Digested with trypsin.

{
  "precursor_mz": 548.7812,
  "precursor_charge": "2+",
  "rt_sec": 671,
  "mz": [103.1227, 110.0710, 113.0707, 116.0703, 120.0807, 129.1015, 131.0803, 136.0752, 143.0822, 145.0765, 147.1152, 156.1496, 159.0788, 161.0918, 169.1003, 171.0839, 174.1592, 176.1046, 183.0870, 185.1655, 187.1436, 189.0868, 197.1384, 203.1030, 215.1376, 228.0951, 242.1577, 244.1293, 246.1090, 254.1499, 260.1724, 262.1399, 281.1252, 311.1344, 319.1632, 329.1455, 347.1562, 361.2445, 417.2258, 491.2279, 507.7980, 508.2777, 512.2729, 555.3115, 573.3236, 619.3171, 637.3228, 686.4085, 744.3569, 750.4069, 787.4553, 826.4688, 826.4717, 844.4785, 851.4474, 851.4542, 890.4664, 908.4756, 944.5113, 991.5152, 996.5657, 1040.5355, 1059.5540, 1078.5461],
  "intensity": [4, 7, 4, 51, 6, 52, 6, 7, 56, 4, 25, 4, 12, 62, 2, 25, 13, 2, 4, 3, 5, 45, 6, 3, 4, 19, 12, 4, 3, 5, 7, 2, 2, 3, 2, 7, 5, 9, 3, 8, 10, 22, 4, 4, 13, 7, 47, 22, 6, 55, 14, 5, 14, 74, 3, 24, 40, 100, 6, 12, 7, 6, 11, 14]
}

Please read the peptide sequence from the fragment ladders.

The uncharged mass of the precursor at m/z 548.7812 (2+) is 1095.548 Da.

The y series goes from the C-terminus, and its starting value is water plus a proton (19.018):
y1 147.1152: +128.0974 = K
y3 361.2445: +214.1293 = a gap that fits L/I + T (order open)
y4 508.2777: +147.0332 = M(+15.99)
y5 637.3228: +129.0451 = E
y6 750.4069: +113.0841 = L/I
y7 851.4542: +101.0473 = T
y8 908.4756: +57.0214 = G
Gap from the last y ion to MH+: 188.08 = a gap that fits G + M, or S + T (order open)

From the N-terminus, the b series, with one proton (1.007) as its origin:
b2 189.0868: +188.0795 = a gap that fits G + M, or S + T (order open)
b3 246.1090: +57.0222 = G
b4 347.1562: +101.0472 = T

These singly charged ions give only part of the sequence: {188.0795}GTLEM(ox){214.1293}K. Leu and Ile weigh the same, so both are written L.

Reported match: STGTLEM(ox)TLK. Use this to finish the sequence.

ST weighs 188.080, for the gap of 188.0795.
TL weighs 214.132, for the gap of 214.1293.
Peptide mass: 1095.548 Da (calculated).

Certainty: secure
Peak assignments:
y1	147.1152
y3	361.2445
y4	508.2777
y5	637.3228
y5(2+)	319.1632
y6	750.4069
y7	851.4542
y8	908.4756
b2	189.0868
b3	246.1090
b4	347.1562
y1-H2O	129.1015
y5-CH4SO	573.3236
y5-H2O	619.3171
y6-CH4SO	686.4085
y7-CH4SO	787.4553
y7-H2O(2+)	417.2258
y8-CH4SO	844.4785
y8-H2O	890.4664
y9-H2O	991.5152
b3-H2O	228.0951
b4-H2O	329.1455
a2	161.0918
internal TL-CO	187.1436
internal TL	215.1376